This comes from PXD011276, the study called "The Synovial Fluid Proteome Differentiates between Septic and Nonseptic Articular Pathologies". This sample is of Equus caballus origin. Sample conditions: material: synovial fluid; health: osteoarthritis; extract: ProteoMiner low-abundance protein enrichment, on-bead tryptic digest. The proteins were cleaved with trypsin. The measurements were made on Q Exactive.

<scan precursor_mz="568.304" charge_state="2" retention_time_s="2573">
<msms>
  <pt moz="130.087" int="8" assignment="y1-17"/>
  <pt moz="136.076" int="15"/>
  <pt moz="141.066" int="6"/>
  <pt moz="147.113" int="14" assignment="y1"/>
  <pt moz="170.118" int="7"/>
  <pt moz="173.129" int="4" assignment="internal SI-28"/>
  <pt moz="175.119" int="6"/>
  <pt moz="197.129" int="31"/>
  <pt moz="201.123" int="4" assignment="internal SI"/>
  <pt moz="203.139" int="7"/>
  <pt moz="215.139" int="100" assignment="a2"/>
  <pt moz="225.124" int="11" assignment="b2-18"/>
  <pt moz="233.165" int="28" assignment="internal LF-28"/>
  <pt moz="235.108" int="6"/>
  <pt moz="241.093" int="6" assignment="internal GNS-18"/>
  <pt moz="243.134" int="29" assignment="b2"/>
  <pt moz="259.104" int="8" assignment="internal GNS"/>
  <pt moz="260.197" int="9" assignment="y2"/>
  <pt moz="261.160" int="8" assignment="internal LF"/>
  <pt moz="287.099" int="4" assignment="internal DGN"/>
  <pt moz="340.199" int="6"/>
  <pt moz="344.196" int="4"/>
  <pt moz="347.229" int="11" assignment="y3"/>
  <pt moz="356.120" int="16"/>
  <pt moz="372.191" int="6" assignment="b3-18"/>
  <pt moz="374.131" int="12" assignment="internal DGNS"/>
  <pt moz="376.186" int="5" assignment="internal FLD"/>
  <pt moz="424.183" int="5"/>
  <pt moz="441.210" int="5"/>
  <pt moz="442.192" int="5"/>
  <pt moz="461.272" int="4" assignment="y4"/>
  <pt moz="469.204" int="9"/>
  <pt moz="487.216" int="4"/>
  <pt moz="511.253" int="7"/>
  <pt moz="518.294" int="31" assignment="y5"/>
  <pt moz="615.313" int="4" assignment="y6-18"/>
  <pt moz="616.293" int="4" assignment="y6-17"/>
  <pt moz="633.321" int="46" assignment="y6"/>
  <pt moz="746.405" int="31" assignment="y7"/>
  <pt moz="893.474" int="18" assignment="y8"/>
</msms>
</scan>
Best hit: ELFLDGNSIK
Conf.: 0.99
PTMs: none | Calculated monoisotopic mass: 1134.5921 Da | Matched intensity: 75% | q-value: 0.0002 | Organism: Equus caballus | Observed mass: 1134.593 Da | Order taken from the database: E1-L2